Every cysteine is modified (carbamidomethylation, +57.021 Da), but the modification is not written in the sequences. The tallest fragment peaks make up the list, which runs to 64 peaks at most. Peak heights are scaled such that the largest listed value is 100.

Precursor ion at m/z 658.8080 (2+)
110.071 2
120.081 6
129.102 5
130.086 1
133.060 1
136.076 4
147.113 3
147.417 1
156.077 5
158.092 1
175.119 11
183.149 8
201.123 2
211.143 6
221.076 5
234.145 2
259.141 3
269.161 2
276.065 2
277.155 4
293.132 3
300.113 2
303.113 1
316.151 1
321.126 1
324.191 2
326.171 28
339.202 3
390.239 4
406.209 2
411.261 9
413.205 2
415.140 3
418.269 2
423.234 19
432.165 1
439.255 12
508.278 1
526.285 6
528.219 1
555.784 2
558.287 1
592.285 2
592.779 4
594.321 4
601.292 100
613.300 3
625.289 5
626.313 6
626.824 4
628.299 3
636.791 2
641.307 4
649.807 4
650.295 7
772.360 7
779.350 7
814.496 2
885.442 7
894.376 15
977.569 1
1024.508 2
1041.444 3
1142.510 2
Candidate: DCRLFSDFTR
Certainty: 99%
Modifications: only the fixed ones
Monoisotopic mass: 1315.5979 Da
Observed mass: 1315.601 Da
Residues the ladder does not order: none
Annotated peaks: y1 +R = 175.12 | y3 +FT = 423.23 | y5 +SD = 625.29 | y6 +F = 772.36 | y7 +L = 885.44 | y9^2 +CR = 601.29 | b2 +DC = 276.07 | b3 +R = 432.17 | b6 +LFS = 779.35 | b7 +D = 894.38 | b8 +F = 1041.44 | y1-NH3 = 158.09 | y2-NH3 = 259.14 | y3-NH3 = 406.21 | y9-H2O^2 = 592.29 | y9-NH3^2 = 592.78 | b3-NH3 = 415.14 | b4-NH3 = 528.22 | parent-NH3^2 = 650.30 | imm. F = 120.08

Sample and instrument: Experimental condition: run type: standard; material: synthetic tryptic peptide pool. Recorded with HCD fragmentation (instrument: Orbitrap Fusion ETD). Origin: chemical peptide synthesis.